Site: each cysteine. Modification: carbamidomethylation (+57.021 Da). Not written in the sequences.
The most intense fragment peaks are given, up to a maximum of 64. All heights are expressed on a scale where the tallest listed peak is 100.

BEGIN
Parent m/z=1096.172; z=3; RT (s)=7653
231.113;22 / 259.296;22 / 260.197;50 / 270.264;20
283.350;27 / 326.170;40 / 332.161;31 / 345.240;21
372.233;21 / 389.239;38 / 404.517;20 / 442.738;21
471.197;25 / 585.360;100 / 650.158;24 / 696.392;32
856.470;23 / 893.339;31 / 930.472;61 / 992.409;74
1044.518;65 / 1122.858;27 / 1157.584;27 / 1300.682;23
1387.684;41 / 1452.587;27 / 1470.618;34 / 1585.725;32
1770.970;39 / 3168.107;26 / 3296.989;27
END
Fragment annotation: 260.20 y(2), 389.24 y(3), 585.36 y(5), 930.47 y(8), 1044.52 y(9), 1157.58 y(10), 1387.68 y(12), 471.20 b(4), 893.34 b(8), 992.41 b(9), 1470.62 b(13), 696.39 y(6)-NH3, 326.17 int. PVE
Peptide: HGFESGDYVTFTEIQGMTELNGCQPVEIK
Confidence: 90%
Modified residues: only the fixed ones | Theoretical neutral mass: 3285.4958 Da | Stretches of unproven order: H1-E4, S5-Y8, T10-E13, I14-M17, T18-E19, G22-Q24, P25-V26, I28-K29

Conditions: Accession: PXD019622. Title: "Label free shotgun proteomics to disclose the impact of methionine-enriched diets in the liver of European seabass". The sample comes from Dicentrarchus labrax. Recorded for this sample: material: liver; time: 85 days of feeding. Protein cleavage by trypsin. The data come from Q Exactive.